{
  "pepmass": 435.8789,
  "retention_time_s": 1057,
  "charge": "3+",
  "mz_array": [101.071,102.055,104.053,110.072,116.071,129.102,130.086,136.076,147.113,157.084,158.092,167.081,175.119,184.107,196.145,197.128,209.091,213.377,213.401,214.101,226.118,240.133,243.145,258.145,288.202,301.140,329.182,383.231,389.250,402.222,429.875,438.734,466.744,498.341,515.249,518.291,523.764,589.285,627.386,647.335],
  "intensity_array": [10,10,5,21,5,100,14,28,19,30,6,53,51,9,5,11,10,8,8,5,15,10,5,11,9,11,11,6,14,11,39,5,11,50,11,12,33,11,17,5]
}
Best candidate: QMNEREETIR
Match confidence: firm, 99%
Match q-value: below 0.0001
Protein match: SMC hinge domain-containing protein (DPMN_121292, A0A9D4GPU6)
Measured neutral mass: 1304.615 Da
Order not shown by the fragments: none
Fragment annotation: a1 = 101.07 | E immonium = 102.06 | M immonium = 104.05 | y1-NH3 = 158.09 | y1 = 175.12 | y2 = 288.20 | y3 = 389.25 | y6(2+) = 402.22 | precursor-H2O(3+) = 429.88 | y7(2+) = 466.74 | y8-NH3(2+) = 515.25 | y4 = 518.29 | y8(2+) = 523.76 | y9(2+) = 589.29 | y5 = 647.34

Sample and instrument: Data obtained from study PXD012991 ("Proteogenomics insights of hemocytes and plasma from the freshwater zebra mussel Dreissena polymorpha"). Derived from Dreissena polymorpha. The digest was prepared with trypsin. The mass spectrometer was Q Exactive.